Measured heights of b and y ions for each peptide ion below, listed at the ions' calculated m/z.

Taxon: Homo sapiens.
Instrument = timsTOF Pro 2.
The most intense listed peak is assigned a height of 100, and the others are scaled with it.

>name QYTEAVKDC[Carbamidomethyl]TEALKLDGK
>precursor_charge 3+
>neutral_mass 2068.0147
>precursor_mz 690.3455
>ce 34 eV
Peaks
1249.6093 : 73 y11, 1134.5824 : 69 y10, 970.9854 : 36 y17²⁺, 889.4537 : 36 y16²⁺, 774.4085 : 100 y14²⁺
744.4614 : 15 y7, 689.3558 : 49 y12²⁺, 673.4243 : 63 y6, 625.3083 : 70 y11²⁺, 593.2566 : 33 b5
560.3402 : 63 y5, 432.2453 : 94 y4, 319.1612 : 39 y3

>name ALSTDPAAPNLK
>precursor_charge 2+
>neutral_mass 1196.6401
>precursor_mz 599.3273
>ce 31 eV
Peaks
1013.5262 : 20 y10, 926.4942 : 22 y9, 825.4465 : 18 y8, 727.3621 : 6 b8, 710.4196 : 37 y7
613.3668 : 11 y6, 542.3297 : 14 y5, 488.2351 : 6 b5, 471.2926 : 100 y4, 374.2398 : 15 y3
272.1605 : 7 b3

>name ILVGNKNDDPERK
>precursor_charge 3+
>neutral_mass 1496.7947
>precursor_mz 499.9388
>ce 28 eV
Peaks
1172.5654 : 12 y10, 1001.5010 : 29 y8, 873.4061 : 79 y7, 759.3632 : 28 y6, 692.8626 : 73 y12²⁺
644.3362 : 13 y5, 636.3206 : 93 y11²⁺, 586.7864 : 54 y10²⁺, 558.2756 : 56 y9²⁺, 529.3093 : 100 y4
501.2542 : 51 y8²⁺, 437.2067 : 61 y7²⁺, 432.2565 : 32 y3, 303.2139 : 46 y2

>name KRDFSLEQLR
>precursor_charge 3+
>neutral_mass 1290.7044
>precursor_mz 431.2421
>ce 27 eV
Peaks
876.4574 : 9 b7, 747.4148 : 8 b6, 658.3882 : 21 y5, 634.3307 : 45 b5, 547.2987 : 26 b4
545.3042 : 100 y4, 416.2616 : 93 y3, 400.2303 : 34 b3, 317.6690 : 90 b5²⁺, 288.2030 : 56 y2

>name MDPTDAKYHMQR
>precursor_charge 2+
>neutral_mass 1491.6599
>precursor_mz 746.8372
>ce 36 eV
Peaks
1361.6267 : 19 y11, 1149.5470 : 63 y9, 1048.4993 : 76 y8, 933.4724 : 16 y7, 922.3975 : 18 b8
862.4352 : 65 y6, 759.3342 : 100 b7, 734.3403 : 66 y5, 631.2392 : 48 b6, 571.2769 : 76 y4
560.2021 : 34 b5, 434.2180 : 16 y3, 303.1775 : 42 y2

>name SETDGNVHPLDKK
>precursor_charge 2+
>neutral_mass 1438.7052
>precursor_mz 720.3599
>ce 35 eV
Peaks
1293.6069 : 26 b12, 1223.6378 : 25 y11, 1165.5120 : 36 b11, 1122.5902 : 12 y10, 1007.5632 : 11 y9
840.3483 : 59 b8, 836.4988 : 55 y7, 737.4304 : 58 y6, 600.3715 : 100 y5, 390.2347 : 100 y3
275.2078 : 51 y2, 217.0819 : 52 b2

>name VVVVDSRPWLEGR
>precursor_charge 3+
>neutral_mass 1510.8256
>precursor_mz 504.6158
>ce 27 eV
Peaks
657.3517 : 71 y11²⁺, 607.8174 : 100 y10²⁺, 558.2833 : 75 y9²⁺, 500.7698 : 32 y8²⁺, 474.2671 : 56 y4

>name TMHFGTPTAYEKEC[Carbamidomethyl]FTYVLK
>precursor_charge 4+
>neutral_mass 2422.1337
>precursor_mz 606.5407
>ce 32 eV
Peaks
1316.6555 : 55 y10, 1187.6129 : 100 y9, 1059.5179 : 76 y8, 930.4753 : 22 y7, 826.4055 : 98 y13²⁺
772.3447 : 82 b7, 740.3630 : 89 y11²⁺, 675.2919 : 89 b6, 658.8314 : 87 y10²⁺, 623.3763 : 42 y5
594.3101 : 93 y9²⁺, 574.2442 : 53 b5, 530.2626 : 44 y8²⁺, 522.3286 : 22 y4, 517.2228 : 44 b4
437.1998 : 84 b8²⁺, 370.1544 : 98 b3, 359.2653 : 45 y3, 260.1969 : 24 y2

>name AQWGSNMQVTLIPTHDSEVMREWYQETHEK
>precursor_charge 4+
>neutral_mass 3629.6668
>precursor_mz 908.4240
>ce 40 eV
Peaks
1428.6847 : 46 y23²⁺, 1364.6554 : 27 y22²⁺, 1315.1212 : 64 y21²⁺, 1264.5974 : 42 y20²⁺, 1208.0553 : 60 y19²⁺
1151.5133 : 62 y18²⁺, 1120.5059 : 22 y8, 1103.4939 : 26 b10, 1102.9869 : 100 y17²⁺, 926.4202 : 41 y14²⁺
818.3828 : 23 y12²⁺, 643.3046 : 58 y5, 530.2358 : 25 b5, 443.2037 : 81 b4, 413.2143 : 48 y3

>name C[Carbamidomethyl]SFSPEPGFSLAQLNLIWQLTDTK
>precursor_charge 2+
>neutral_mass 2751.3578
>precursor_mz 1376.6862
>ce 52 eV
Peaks
891.4570 : 100 y7, 708.2657 : 84 b6, 705.3777 : 76 y6, 577.3192 : 48 y5, 464.2351 : 38 y4